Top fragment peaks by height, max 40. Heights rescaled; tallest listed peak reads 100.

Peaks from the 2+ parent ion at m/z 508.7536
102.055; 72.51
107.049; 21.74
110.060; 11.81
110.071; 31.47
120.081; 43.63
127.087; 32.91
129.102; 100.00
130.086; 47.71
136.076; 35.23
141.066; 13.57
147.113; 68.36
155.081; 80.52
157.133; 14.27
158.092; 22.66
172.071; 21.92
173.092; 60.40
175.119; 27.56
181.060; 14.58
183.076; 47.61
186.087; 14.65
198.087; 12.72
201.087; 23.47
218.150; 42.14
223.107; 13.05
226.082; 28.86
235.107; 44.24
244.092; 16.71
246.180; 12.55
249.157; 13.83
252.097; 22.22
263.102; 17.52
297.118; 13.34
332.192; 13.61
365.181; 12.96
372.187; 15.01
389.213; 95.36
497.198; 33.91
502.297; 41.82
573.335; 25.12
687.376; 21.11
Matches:
#1 EAENAIGNAK, 0.99
Elemental formula: C41H69N13O17 | Precursor error: -0.8 ppm | Intensity explained: 62% | Bonds covered: 8 of 9 | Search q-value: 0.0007 | From protein: BMA-LAM-2, isoform d (bma-lam-2, A0A0J9XNX7) | Protein positions: 1439-1448 | Taxon: Brugia malayi | Precursor neutral mass: 1015.493 Da
Matched peaks: 102.055 -> a1 | 129.102 -> y1-H2O | 130.086 -> y1-NH3 | 147.113 -> y1 | 158.092 -> internal NA-CO | 172.071 -> internal GN | 173.092 -> a2 | 183.076 -> b2-H2O | 186.087 -> internal NA | 201.087 -> b2 | 218.150 -> y2 | 226.082 -> internal EN-H2O | 244.092 -> internal EN | 332.192 -> y3 | 372.187 -> y4-NH3 | 389.213 -> y4 | 497.198 -> b5-H2O | 502.297 -> y5 | 573.335 -> y6 | 687.376 -> y7

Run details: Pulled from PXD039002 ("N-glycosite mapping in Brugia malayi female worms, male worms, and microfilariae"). Sampled organism(s): Brugia malayi. Proteolysis: trypsin. Instrument: Q Exactive, HCD.